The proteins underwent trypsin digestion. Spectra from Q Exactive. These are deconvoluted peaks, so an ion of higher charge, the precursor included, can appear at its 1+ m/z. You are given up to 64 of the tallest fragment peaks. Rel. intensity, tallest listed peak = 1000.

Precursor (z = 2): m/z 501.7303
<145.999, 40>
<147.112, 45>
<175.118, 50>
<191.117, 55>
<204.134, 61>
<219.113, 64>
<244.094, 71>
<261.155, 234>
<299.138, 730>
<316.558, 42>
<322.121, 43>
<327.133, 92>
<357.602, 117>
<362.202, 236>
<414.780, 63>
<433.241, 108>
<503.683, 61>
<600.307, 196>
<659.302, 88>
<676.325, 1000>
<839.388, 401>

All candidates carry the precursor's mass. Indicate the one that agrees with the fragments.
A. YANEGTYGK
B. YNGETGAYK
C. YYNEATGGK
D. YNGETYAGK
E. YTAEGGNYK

Option C, YYNEATGGK. b and y ions matched in the spectrum: 3 for A, 2 for B, 8 for C, 3 for D and 2 for E.

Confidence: 0.99
Fragment ions: 147.11 y1, 204.13 y2, 244.09 int(NE), 261.16 y3, 299.14 a2, 327.13 b2, 362.20 y4, 433.24 y5, 659.30 y7-NH3, 676.33 y7, 839.39 y8